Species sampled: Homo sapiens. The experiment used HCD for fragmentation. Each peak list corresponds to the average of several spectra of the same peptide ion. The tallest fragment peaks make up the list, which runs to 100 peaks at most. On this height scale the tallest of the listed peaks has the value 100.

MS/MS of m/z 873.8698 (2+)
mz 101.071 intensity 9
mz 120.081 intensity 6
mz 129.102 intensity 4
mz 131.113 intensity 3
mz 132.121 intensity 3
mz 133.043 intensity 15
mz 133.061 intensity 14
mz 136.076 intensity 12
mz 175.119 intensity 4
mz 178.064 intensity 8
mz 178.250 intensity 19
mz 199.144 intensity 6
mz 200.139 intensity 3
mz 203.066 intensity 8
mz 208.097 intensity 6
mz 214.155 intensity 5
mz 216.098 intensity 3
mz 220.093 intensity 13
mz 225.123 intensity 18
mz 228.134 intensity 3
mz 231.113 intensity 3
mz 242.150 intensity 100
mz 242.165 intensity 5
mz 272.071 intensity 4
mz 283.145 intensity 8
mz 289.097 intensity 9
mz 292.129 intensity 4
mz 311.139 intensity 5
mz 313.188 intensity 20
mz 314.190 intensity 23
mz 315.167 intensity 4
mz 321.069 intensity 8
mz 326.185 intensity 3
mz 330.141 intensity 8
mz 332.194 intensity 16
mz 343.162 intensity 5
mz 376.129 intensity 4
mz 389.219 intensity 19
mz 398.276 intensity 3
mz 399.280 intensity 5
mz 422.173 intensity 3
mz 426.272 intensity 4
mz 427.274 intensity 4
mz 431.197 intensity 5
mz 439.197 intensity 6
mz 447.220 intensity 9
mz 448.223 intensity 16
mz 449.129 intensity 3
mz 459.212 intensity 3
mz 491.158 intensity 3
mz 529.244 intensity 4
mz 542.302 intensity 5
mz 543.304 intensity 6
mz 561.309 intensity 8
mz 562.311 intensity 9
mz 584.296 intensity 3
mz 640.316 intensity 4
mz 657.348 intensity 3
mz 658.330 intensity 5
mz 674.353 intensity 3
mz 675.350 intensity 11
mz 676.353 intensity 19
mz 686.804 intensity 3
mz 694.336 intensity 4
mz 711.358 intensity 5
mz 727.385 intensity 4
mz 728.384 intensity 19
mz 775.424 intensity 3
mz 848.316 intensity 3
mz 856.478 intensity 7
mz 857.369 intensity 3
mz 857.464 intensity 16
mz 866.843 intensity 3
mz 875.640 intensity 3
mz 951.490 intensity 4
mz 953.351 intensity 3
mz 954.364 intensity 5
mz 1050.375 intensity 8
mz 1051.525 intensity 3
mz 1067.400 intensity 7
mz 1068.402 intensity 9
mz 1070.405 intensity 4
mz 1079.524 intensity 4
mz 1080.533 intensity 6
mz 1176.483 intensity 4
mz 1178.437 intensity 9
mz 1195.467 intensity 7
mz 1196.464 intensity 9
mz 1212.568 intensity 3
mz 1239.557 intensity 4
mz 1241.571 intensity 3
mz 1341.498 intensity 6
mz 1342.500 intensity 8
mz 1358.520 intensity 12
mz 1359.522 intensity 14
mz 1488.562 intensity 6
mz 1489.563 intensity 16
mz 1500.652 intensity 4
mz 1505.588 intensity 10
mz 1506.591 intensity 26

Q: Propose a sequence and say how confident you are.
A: {"LQFYQNREC(cam)C(cam)QSN": "confident, 99%"}

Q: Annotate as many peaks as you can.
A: Q immonium (101.071) | F immonium (120.081) | C(cam) immonium (133.043) | y1 (133.061) | Y immonium (136.076) | y2-NH3 (203.066) | a2 (214.155) | y2 (220.093) | b2-NH3 (225.123) | b2 (242.150) | y3-H2O (330.141) | int C(cam)QS (376.129) | b3 (389.219) | int QFY (439.197) | int C(cam)C(cam)Q (449.129) | y4-NH3 (491.158) | y7 (953.351) | y8-NH3 (1050.375) | a8 (1051.525) | y8 (1067.400) | y8+i (1068.402) | b8 (1079.524) | y9-NH3 (1178.437) | y9 (1195.467) | y9+i (1196.464) | b9 (1239.557) | y10-NH3 (1341.498) | y10-NH3+i (1342.500) | y10 (1358.520) | y10+i (1359.522) | y11-NH3 (1488.562) | y11 (1505.588)